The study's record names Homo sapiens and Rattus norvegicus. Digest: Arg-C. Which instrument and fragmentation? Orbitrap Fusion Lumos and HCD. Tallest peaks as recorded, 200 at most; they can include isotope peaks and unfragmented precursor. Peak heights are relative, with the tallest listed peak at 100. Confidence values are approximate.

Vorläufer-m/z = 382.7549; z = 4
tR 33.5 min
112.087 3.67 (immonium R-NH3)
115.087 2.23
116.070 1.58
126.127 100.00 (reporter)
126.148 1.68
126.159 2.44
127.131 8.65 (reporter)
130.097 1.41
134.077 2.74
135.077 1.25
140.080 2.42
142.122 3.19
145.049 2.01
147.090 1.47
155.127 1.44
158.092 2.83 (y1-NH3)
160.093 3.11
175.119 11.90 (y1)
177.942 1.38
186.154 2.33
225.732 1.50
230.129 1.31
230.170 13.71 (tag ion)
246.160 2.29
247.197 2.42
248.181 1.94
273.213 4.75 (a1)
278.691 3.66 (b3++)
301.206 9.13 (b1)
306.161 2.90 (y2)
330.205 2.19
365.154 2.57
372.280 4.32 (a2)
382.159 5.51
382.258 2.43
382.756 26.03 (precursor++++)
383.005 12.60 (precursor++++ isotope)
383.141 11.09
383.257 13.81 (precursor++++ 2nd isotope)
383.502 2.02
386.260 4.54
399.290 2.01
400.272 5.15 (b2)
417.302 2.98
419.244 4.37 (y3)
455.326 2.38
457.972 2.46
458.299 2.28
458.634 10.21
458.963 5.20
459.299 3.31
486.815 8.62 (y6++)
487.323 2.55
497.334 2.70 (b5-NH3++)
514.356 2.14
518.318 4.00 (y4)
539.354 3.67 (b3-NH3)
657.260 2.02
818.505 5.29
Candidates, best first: {"(tmt)-AVRPK(tmt)VLMR": "99%"}
Modifications: a TMT 6/10/11-plex tag on the N-terminus and a TMT 6/10/11-plex tag on K5
Molecular formula: C63[13C]8H128N18[15N]2O14S
Theoretical neutral mass: 1526.9849 Da
Error: +3.7 ppm
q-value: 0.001
Precursor neutral mass: 1526.990 Da
Order taken from the database: P4-K5